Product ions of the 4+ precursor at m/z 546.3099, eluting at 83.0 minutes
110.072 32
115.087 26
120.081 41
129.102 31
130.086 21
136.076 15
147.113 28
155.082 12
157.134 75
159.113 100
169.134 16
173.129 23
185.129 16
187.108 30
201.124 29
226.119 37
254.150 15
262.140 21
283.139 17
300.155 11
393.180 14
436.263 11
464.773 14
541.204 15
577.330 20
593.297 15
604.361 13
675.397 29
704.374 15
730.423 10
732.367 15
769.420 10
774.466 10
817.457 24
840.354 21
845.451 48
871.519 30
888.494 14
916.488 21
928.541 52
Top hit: ALDLAREFLPQGPVAMRVAK 99%
Molecular formula: C98H164N28O26S; Theoretical neutral mass: 2181.2092 Da; Mass error: +0.6 ppm; Intensity explained: 66%; Cleavages seen: 12 of 19; Protein match: Methylglutaconyl-CoA hydratase, mitochondrial (Auh, Q9JLZ3); Residues: 246-265; Neutral mass: 2181.210 Da
Peak annotations: y1 147.11 | y3++ 159.11 | y5 604.36 | y6 675.40 | y7 774.47 | y8 871.52 | y8++ 436.26 | y9 928.54 | y9++ 464.77 | y11++ 577.33 | b2 185.13 | b3 300.16 | b7 769.42 | b8 916.49 | y1-H2O 129.10 | y1-NH3 130.09 | y2-NH3 201.12 | a2 157.13 | a8 888.49 | internal-GP 155.08 | internal-PQ 226.12 | internal-GPV 254.15 | internal-PQG 283.14 | imm(F) 120.08

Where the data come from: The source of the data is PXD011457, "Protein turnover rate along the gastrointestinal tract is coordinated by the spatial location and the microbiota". Sample organism: Mus musculus. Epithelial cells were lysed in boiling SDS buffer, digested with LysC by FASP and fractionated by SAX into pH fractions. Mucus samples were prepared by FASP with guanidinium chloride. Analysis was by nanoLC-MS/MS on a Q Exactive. The sample: fraction: SAX fraction pH 3. The fragments were produced by HCD.